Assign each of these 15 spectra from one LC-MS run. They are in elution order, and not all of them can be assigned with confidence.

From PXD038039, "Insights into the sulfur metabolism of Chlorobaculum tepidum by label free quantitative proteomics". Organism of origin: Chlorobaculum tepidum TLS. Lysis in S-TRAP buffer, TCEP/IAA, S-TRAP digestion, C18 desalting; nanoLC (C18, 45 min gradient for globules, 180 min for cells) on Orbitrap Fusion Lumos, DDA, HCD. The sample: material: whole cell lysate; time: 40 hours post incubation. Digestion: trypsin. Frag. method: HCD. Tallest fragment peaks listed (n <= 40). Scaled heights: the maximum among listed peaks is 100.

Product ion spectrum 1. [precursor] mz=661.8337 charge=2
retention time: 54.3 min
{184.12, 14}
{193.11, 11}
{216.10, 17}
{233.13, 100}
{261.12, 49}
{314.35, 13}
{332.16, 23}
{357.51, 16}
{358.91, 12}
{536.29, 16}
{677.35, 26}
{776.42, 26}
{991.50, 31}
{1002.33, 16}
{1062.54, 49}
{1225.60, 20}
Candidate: PYASQVTSEAAAK
How sure: 0.90
Modifications: none
Formula: C57H91N15O21
Explained intensity: 78%
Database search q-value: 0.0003
Organism: Chlorobaculum tepidum
Interpreted peaks: [(216.10, "internal SQ"), (233.13, "a(2)"), (261.12, "b(2)"), (332.16, "b(3)"), (677.35, "y(7)"), (776.42, "y(8)"), (991.50, "y(10)"), (1062.54, "y(11)"), (1225.60, "y(12)")]

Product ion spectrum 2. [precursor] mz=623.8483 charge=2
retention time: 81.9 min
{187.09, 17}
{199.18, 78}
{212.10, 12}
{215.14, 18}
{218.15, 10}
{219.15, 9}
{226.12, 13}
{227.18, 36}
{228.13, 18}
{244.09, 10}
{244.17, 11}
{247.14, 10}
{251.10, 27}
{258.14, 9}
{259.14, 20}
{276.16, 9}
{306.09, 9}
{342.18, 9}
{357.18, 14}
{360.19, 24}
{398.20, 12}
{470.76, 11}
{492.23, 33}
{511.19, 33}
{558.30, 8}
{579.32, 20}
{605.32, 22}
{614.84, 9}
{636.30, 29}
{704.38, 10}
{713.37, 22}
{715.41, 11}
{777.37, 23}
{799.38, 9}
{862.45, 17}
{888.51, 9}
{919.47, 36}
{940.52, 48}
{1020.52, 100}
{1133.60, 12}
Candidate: ILTGGTVISEEK
How sure: 0.99
Modifications: none
Formula: C54H95N13O20
Explained intensity: 48%
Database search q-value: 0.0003
Organism: Chlorobaculum tepidum
Interpreted peaks: [(199.18, "a(2)"), (215.14, "internal LT"), (227.18, "b(2)"), (258.14, "y(2)-H2O"), (276.16, "y(2)"), (492.23, "y(4)"), (558.30, "y(11)-H2O(2+)"), (605.32, "y(5)"), (614.84, "precursor-H2O(2+)"), (704.38, "y(6)"), (862.45, "y(8)"), (919.47, "y(9)"), (1020.52, "y(10)"), (1133.60, "y(11)")]

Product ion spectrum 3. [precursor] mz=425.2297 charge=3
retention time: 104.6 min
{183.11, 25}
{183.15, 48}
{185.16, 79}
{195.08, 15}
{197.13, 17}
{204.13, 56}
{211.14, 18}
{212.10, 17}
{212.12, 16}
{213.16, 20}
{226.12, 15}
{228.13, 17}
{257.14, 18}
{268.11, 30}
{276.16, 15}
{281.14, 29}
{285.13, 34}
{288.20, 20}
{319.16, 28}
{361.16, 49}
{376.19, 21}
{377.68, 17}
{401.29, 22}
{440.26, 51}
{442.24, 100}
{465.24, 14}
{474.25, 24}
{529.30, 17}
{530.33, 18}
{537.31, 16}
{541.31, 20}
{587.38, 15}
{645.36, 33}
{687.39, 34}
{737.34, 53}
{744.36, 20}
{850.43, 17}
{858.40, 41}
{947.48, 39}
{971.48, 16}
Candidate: VINPLGEPIDGK with a sodium ion in place of a proton (+21.982 Da) (unlocalised)
How sure: 0.90
Organism: Chlorobaculum tepidum
Interpreted peaks: [(185.16, "a(2)"), (204.13, "y(2)"), (213.16, "b(2)"), (319.16, "y(3)"), (465.24, "y(9)-H2O(2+)"), (474.25, "y(9)(2+)"), (529.30, "y(5)"), (737.34, "y(7)"), (850.43, "y(8)"), (947.48, "y(9)")]

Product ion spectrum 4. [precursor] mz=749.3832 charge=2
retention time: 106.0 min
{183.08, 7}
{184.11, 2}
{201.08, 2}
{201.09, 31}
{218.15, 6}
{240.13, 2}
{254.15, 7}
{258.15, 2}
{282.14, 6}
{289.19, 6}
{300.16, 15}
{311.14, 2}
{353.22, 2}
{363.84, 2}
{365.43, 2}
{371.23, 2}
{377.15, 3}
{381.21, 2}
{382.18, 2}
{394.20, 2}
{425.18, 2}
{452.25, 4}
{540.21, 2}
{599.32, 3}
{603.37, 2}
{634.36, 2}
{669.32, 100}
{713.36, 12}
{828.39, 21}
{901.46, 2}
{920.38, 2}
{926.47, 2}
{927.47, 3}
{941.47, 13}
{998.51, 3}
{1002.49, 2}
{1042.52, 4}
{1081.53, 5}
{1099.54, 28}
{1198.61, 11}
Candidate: EAVVGTLN[Deamidated]NFYAAK
How sure: 0.95
Modifications: deamidation on N8
Formula: C68H104N16O22
Explained intensity: 58%
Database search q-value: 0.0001
Organism: Chlorobaculum tepidum
Interpreted peaks: [(183.08, "b(2)-H2O"), (201.09, "b(2)"), (218.15, "y(2)"), (240.13, "internal VGT-H2O"), (258.15, "internal VGT"), (282.14, "b(3)-H2O"), (289.19, "y(3)"), (300.16, "b(3)"), (311.14, "internal FY"), (371.23, "internal VGTL"), (377.15, "internal N[Deamidated]NF"), (381.21, "b(4)-H2O"), (382.18, "internal FYA"), (425.18, "internal NFY"), (452.25, "y(4)"), (540.21, "internal N[Deamidated]NFY"), (599.32, "y(5)"), (713.36, "y(6)"), (828.39, "y(7)"), (941.47, "y(8)"), (1042.52, "y(9)"), (1081.53, "y(10)-H2O"), (1099.54, "y(10)"), (1198.61, "y(11)")]

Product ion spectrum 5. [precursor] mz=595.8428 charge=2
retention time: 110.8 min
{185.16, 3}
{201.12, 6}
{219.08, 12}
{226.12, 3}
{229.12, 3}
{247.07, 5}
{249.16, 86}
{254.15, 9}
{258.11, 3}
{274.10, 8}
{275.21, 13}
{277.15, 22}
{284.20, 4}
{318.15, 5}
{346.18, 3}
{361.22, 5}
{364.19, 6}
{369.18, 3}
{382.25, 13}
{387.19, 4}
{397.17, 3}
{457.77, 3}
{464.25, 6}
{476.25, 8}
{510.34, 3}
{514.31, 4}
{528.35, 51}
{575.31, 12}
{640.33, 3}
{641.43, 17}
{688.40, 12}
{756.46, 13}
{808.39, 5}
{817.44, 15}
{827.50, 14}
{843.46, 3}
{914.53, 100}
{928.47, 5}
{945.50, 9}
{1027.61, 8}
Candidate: YLSADIPGVKK
How sure: 0.99
Modifications: none
Formula: C55H91N13O16
Explained intensity: 75%
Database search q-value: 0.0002
Organism: Chlorobaculum tepidum
Interpreted peaks: [(201.12, "internal LS"), (229.12, "internal DI"), (249.16, "a(2)"), (254.15, "internal PGV"), (274.10, "internal SAD"), (275.21, "y(2)"), (277.15, "b(2)"), (346.18, "b(3)-H2O"), (364.19, "b(3)"), (382.25, "internal PGVK"), (387.19, "internal LSAD"), (457.77, "y(9)(2+)"), (514.31, "y(10)(2+)"), (528.35, "y(5)"), (641.43, "y(6)"), (756.46, "y(7)"), (827.50, "y(8)"), (914.53, "y(9)"), (1027.61, "y(10)")]

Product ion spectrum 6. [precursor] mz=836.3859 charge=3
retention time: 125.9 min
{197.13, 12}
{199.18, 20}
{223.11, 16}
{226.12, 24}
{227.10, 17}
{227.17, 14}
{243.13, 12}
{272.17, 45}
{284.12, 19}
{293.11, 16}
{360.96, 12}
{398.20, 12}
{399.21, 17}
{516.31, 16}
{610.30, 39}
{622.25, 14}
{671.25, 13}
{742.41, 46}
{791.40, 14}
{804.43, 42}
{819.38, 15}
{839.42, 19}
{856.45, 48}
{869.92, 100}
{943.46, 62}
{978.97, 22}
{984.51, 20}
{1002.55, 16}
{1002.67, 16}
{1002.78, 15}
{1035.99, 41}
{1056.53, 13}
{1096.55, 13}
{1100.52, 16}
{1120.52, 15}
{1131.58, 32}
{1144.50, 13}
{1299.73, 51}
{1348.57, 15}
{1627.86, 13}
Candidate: unknown

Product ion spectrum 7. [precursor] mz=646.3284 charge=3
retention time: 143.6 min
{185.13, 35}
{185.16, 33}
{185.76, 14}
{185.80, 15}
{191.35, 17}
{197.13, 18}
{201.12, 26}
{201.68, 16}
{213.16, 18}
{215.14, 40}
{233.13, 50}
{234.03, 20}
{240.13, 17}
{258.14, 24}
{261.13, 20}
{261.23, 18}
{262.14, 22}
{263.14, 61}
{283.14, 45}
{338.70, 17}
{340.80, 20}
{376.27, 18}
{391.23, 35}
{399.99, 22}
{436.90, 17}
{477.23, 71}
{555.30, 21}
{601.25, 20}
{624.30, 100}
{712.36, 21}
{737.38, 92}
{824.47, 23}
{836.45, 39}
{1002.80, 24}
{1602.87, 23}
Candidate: GNGVQDVLTSEVLFSQDK at M+1
How sure: 0.90
Modifications: none
Formula: C83H134N22O31
Explained intensity: 30%
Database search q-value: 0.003
Organism: Chlorobaculum tepidum
Interpreted peaks: [(262.14, "y(2)"), (477.23, "y(4)"), (624.30, "y(5)"), (737.38, "y(6)"), (836.45, "y(7)")]

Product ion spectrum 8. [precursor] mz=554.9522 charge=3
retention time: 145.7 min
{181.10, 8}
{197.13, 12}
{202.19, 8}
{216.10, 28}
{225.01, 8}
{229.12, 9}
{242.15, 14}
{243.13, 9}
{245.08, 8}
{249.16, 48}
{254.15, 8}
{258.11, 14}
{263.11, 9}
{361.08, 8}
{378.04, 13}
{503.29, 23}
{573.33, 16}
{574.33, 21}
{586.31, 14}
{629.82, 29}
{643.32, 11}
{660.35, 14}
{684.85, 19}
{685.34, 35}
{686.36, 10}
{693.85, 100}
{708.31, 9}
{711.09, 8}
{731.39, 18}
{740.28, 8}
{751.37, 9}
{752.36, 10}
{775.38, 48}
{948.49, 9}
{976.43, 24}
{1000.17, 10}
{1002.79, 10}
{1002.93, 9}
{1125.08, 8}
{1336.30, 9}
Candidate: LYQSYLADLATLNR with a sodium ion in place of a proton (+21.982 Da); the site is not settled
How sure: 0.90
Organism: Chlorobaculum tepidum
Interpreted peaks: [(216.10, "internal QS"), (249.16, "a(2)"), (503.29, "y(4)"), (574.33, "y(5)"), (586.31, "y(10)(2+)"), (629.82, "y(11)(2+)"), (684.85, "y(12)-H2O(2+)"), (685.34, "y(12)-NH3(2+)"), (693.85, "y(12)(2+)"), (751.37, "b(6)-NH3"), (775.38, "y(13)(2+)"), (976.43, "b(8)")]

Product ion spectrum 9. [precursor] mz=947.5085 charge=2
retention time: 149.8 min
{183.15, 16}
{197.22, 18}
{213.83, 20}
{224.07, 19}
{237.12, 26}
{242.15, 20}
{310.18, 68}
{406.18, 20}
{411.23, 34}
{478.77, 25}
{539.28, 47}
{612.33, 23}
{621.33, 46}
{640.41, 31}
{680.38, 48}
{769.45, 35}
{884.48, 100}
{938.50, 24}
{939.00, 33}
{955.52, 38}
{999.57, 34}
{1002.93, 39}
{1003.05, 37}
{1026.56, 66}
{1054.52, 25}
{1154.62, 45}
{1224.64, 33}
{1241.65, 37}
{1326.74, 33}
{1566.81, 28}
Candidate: RGVTLIEDAAQSLGATYK at M+1
How sure: 0.99
Modifications: none
Formula: C82H137N23O28
Explained intensity: 60%
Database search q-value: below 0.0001
Organism: Chlorobaculum tepidum
Interpreted peaks: [(242.15, "internal LGA"), (310.18, "y(2)"), (411.23, "y(3)"), (539.28, "y(5)"), (612.33, "b(12)-H2O(2+)"), (621.33, "b(12)(2+)"), (640.41, "b(6)"), (769.45, "b(7)"), (884.48, "b(8)"), (938.50, "y(9)"), (955.52, "b(9)"), (1026.56, "b(10)"), (1154.62, "b(11)"), (1241.65, "b(12)"), (1566.81, "b(16)-NH3")]

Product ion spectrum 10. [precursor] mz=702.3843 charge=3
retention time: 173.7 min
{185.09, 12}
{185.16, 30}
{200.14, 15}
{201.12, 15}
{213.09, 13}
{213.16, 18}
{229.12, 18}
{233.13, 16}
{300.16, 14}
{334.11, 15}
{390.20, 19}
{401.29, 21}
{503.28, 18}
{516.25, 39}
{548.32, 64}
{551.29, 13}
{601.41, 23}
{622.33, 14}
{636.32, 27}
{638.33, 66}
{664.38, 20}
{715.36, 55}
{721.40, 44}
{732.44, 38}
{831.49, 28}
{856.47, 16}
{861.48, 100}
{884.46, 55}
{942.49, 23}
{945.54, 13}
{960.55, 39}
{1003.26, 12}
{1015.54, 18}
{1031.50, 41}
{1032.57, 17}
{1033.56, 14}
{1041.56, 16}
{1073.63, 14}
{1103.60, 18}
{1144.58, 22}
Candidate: GLVGM[Oxidation]EVLSVASNETSIIIR at M+1
How sure: 0.90
Modifications: oxidation on M5
Formula: C90H158N24O31S
Explained intensity: 18%
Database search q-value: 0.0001
Organism: Chlorobaculum tepidum
Interpreted peaks: [(401.29, "y(3)"), (601.41, "y(5)"), (831.49, "y(7)"), (884.46, "b(9)-H2O"), (945.54, "y(8)"), (1015.54, "y(9)-NH3"), (1032.57, "y(9)"), (1103.60, "y(10)")]

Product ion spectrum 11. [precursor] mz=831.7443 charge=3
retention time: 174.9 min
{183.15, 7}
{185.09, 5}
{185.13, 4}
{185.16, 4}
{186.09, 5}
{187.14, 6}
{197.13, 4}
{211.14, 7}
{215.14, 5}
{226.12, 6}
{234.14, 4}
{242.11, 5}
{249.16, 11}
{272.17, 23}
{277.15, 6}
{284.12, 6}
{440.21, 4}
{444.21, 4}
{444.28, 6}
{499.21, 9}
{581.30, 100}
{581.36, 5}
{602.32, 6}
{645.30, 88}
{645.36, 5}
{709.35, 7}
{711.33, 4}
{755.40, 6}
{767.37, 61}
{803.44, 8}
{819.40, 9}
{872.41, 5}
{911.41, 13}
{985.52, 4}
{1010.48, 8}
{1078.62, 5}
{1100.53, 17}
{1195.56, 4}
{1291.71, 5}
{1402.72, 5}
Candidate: PGSAGEPLYLDVVNAVAESYQEGK
How sure: 0.90
Modifications: none
Formula: C110H169N27O39
Explained intensity: 15%
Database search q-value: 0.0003
Organism: Chlorobaculum tepidum
Interpreted peaks: [(242.11, "b(3)"), (444.21, "y(4)-NH3"), (499.21, "b(6)"), (709.35, "b(8)"), (711.33, "y(6)"), (872.41, "b(9)"), (911.41, "y(8)"), (1010.48, "y(9)"), (1100.53, "b(11)"), (1195.56, "y(11)")]

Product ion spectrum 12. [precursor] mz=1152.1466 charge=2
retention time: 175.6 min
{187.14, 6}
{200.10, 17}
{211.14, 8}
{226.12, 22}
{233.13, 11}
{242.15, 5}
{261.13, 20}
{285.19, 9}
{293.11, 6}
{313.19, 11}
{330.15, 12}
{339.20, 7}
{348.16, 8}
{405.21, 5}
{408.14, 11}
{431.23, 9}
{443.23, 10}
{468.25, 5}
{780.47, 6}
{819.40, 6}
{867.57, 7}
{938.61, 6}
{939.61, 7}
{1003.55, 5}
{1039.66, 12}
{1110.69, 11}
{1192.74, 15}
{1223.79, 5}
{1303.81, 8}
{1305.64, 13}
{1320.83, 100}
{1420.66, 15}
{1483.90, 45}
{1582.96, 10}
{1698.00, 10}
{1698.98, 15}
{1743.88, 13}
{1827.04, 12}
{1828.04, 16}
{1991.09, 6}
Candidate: AGALYEDVYPLATALGRPLLAK at M+1
How sure: 0.99
Modifications: none
Formula: C107H172N26O30
Explained intensity: 62%
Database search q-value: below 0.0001
Organism: Chlorobaculum tepidum
Interpreted peaks: [(200.10, "b(3)"), (211.14, "internal PL"), (242.15, "internal GAL"), (285.19, "a(4)"), (293.11, "internal YE"), (313.19, "b(4)"), (405.21, "internal GALY"), (408.14, "internal YED"), (819.40, "b(8)"), (867.57, "y(8)"), (938.61, "y(9)"), (939.61, "y(9)+i"), (1039.66, "y(10)"), (1110.69, "y(11)"), (1223.79, "y(12)"), (1303.81, "y(13)-NH3"), (1320.83, "y(13)"), (1483.90, "y(14)"), (1582.96, "y(15)"), (1698.00, "y(16)"), (1827.04, "y(17)"), (1828.04, "y(17)+i")]

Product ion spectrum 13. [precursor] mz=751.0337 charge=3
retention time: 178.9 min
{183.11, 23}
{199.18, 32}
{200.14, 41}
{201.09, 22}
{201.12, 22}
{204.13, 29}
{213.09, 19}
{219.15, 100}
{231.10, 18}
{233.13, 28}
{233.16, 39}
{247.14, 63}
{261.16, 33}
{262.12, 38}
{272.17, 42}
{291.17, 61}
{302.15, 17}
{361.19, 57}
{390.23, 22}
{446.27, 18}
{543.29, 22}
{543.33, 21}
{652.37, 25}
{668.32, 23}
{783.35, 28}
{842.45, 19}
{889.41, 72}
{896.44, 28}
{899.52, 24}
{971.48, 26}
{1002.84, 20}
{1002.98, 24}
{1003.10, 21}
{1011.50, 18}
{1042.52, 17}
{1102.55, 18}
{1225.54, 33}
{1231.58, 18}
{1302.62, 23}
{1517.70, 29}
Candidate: VFNLPYSQAEALIDDYVSGK plus a sodium ion in place of a proton (+21.982 Da), site not determined
How sure: 0.90
Organism: Chlorobaculum tepidum
Interpreted peaks: [(204.13, "y(2)"), (219.15, "a(2)"), (247.14, "b(2)"), (262.12, "internal FN"), (291.17, "y(3)"), (361.19, "b(3)"), (390.23, "y(4)"), (668.32, "y(6)"), (783.35, "y(7)"), (889.41, "y(16)(2+)"), (896.44, "y(8)"), (1002.98, "y(18)(2+)"), (1225.54, "b(11)-NH3"), (1231.58, "y(11)"), (1302.62, "y(12)"), (1517.70, "y(14)")]

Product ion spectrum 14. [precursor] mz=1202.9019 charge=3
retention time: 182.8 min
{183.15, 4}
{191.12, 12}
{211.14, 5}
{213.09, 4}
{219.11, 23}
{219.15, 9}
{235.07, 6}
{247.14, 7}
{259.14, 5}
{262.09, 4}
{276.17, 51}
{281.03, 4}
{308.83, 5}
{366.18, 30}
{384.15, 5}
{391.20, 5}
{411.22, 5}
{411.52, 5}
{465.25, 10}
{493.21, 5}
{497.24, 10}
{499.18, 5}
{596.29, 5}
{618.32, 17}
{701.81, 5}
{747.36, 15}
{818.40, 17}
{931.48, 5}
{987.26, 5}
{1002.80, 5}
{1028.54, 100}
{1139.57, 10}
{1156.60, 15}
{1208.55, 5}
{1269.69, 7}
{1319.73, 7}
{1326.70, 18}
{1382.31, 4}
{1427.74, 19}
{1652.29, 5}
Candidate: AFFVMDPDGNLIEFYSM[Oxidation]NATGLQPLAENIDTR at M+1
How sure: 0.70
Also possible: AFFVMDPDGN[Deamidated]LIEFYSM[Oxidation]NATGLQPLAENIDTR, 0.15
Either deamidation, or the instrument picked a heavier isotope.
Interpreted peaks (top candidate): [(183.15, "internal PL-CO"), (191.12, "a(2)"), (211.14, "internal PL"), (213.09, "internal DP"), (219.11, "b(2)"), (219.15, "internal FV-CO"), (235.07, "internal SM[Oxidation]"), (247.14, "internal FV"), (259.14, "y(2)-NH3"), (262.09, "internal M[Oxidation]N"), (276.17, "y(2)"), (366.18, "b(3)"), (384.15, "internal PDGN"), (391.20, "y(3)"), (411.22, "internal PLAE"), (465.25, "b(4)"), (493.21, "internal FVMD"), (497.24, "internal PDGNL"), (596.29, "b(5)"), (618.32, "y(5)"), (747.36, "y(6)"), (818.40, "y(7)"), (931.48, "y(8)"), (1028.54, "y(9)"), (1139.57, "y(10)-NH3"), (1156.60, "y(10)"), (1269.69, "y(11)"), (1326.70, "y(12)"), (1427.74, "y(13)")]

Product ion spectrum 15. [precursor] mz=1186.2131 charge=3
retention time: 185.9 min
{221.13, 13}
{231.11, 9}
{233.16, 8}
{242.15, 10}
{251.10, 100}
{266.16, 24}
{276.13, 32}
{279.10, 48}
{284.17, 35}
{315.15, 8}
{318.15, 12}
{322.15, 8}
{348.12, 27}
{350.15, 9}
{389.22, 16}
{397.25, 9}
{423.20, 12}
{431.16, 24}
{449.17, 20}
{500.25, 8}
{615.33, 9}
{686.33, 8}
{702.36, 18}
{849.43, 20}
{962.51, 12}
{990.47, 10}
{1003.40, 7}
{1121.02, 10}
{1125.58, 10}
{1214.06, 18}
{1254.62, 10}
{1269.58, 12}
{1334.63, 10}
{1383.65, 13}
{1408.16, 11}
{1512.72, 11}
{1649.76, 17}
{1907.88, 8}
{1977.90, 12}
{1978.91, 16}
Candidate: DYSTFQFLQWYVAEQ[Deamidated]HEEEYLFSSMLHK
How sure: 0.60
Also possible: DYSTFQFLQWYVAEQHEEEYLFSSMLHK at M+1, 0.15; DYSTFQFLQ[Deamidated]WYVAEQHEEEYLFSSMLHK, 0.05
Interpreted peaks (top candidate): [(242.15, "internal LQ"), (251.10, "a(2)"), (266.16, "y(2)-H2O"), (276.13, "internal FQ"), (279.10, "b(2)"), (284.17, "y(2)"), (315.15, "internal QW"), (322.15, "internal WY-CO"), (348.12, "b(3)-H2O"), (350.15, "internal WY"), (389.22, "internal QFL"), (397.25, "y(3)"), (423.20, "internal FQF"), (449.17, "b(4)-H2O"), (615.33, "y(5)"), (702.36, "y(6)"), (849.43, "y(7)"), (962.51, "y(8)"), (1121.02, "y(18)(2+)"), (1125.58, "y(9)"), (1214.06, "y(19)(2+)"), (1254.62, "y(10)"), (1269.58, "y(20)-NH3(2+)"), (1334.63, "y(21)(2+)"), (1383.65, "y(11)"), (1408.16, "y(22)(2+)"), (1512.72, "y(12)"), (1649.76, "b(13)"), (1978.91, "y(16)")]